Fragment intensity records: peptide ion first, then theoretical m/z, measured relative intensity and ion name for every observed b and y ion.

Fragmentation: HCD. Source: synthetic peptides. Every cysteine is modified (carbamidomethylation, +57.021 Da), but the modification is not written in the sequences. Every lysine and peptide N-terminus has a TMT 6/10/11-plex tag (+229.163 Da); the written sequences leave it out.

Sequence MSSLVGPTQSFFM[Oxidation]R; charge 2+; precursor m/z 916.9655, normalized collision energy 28
	175.119:19 (y1)
	361.211:40 (b1)
	448.243:24 (b2)
	535.275:28 (b3)
	648.359:65 (b4)
	703.323:5 (y5)
	747.427:100 (b5)
	804.449:33 (b6)
	1002.549:6 (b8)
	1029.482:10 (y8)
	1086.504:29 (y9)
	1130.608:6 (b9)
	1185.572:8 (y10)
	1298.656:3 (y11)
	1472.720:4 (y13)

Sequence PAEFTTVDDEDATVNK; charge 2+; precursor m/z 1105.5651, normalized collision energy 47
	327.223:8 (b1)
	376.276:35 (y1)
	398.260:66 (b2)
	490.319:27 (y2)
	527.303:100 (b3)
	589.387:9 (y3)
	674.371:27 (b4)
	690.435:5 (y4)
	761.472:6 (y5)
	775.419:16 (b5)
	876.466:7 (b6)
	975.535:2 (b7)
	1090.562:3 (b8)
	1205.589:2 (b9)

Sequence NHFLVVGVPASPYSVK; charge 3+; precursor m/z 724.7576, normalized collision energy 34
	241.140:2 (b2++)
	314.674:53 (b3++)
	344.213:2 (b1)
	371.216:87 (b4++)
	376.276:31 (y1)
	411.750:15 (y5++)
	420.750:54 (b5++)
	455.266:9 (y6++)
	470.284:11 (b6++)
	475.344:15 (y2)
	481.272:20 (b2)
	498.795:49 (b7++)
	539.311:13 (y8++)
	548.329:3 (b8++)
	562.376:34 (y3)
	628.340:15 (b3)
	724.417:100 (b12++)
	725.440:64 (y4)
	741.424:25 (b4)
	822.492:55 (y5)
	840.493:18 (b5)
	909.524:15 (y6)
	939.561:10 (b6)
	980.561:6 (y7)
	996.583:26 (b7)
	1077.614:47 (y8)
	1095.651:18 (b8)
	1233.704:4 (y10)

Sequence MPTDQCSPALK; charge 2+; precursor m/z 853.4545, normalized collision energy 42
	361.211:100 (b1)
	376.276:79 (y1)
	458.263:5 (b2)
	489.360:38 (y2)
	559.311:7 (b3)
	560.397:9 (y3)
	657.450:71 (y4)
	673.353:2 (y10++)
	674.338:49 (b4)
	744.482:20 (y5)
	802.397:7 (b5)
	904.512:7 (y6)
	962.427:5 (b6)
	1032.571:5 (y7)
	1049.459:3 (b7)
	1147.598:2 (y8)
	1248.646:2 (y9)
	1345.698:3 (y10)

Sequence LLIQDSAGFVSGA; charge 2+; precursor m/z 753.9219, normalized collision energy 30
	147.076:11 (y2)
	234.108:28 (y3)
	333.177:13 (y4)
	343.254:9 (b1)
	456.338:13 (b2)
	569.422:25 (b3)
	697.481:18 (b4)
	812.508:23 (b5)
	899.540:17 (b6)
	970.577:19 (b7)
	1027.599:100 (b8)
	1174.667:43 (b9)
	1273.735:9 (b10)

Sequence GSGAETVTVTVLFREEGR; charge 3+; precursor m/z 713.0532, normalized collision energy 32
	175.119:27 (y1)
	232.140:74 (y2)
	287.192:5 (b1)
	361.183:21 (y3)
	374.224:5 (b2)
	397.201:3 (y6++)
	490.226:8 (y4)
	502.282:12 (b4)
	553.801:6 (y9++)
	603.336:7 (y10++)
	631.325:26 (b5)
	646.327:5 (y5)
	653.859:5 (y11++)
	703.394:26 (y12++)
	753.917:18 (y13++)
	831.441:29 (b7)
	853.957:6 (y15++)
	882.468:14 (y16++)
	888.988:30 (b15++)
	906.479:8 (y7)
	925.984:15 (y17++)
	932.489:17 (b8)
	953.510:100 (b16++)
	982.020:28 (b17++)
	1005.548:8 (y8)
	1106.595:10 (y9)

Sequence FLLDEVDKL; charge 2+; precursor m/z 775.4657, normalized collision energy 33
	377.239:49 (b1)
	489.360:100 (y2)
	490.323:41 (b2)
	587.350:1 (y8++)
	603.407:31 (b3)
	604.387:20 (y3)
	703.455:16 (y4)
	709.918:41 (b8++)
	718.434:67 (b4)
	832.498:47 (y5)
	847.476:20 (b5)
	946.545:11 (b6)
	947.525:32 (y6)
	1060.609:29 (y7)
	1061.572:59 (b7)
	1173.693:24 (y8)